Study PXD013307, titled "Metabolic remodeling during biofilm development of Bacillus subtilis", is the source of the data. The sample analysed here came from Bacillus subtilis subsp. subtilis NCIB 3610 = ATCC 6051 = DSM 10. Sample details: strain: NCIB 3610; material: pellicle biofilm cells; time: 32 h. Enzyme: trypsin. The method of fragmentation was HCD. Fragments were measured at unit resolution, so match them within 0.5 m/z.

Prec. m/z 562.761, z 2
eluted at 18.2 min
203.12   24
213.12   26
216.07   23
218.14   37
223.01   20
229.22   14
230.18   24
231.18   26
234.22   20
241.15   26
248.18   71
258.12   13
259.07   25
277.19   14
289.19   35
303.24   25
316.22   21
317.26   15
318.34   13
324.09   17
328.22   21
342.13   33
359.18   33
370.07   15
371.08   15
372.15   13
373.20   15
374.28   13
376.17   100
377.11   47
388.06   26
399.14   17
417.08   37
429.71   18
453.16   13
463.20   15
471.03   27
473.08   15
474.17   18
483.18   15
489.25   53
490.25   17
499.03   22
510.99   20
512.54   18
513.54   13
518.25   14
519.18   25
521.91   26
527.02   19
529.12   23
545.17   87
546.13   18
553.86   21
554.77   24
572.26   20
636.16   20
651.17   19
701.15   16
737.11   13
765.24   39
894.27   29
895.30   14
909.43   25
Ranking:
* ETEEM[+15.9949]ISAAK (almost certain, 99%)
Mods: oxidation on M5; Molecular formula: C45H77N11O20S; Bonds covered: 5 of 9; Precursor neutral mass: 1123.507 Da
Annotation:
mz,ion
203.12,a2
213.12,b2-H2O
218.14,y2
231.18,b2
289.19,y3
342.13,b3-H2O
376.17,y4
489.25,y5 or b4
553.86,parent-H2O^2
636.16,b5 or y6
765.24,y7
894.27,y8
895.30,y8 iso1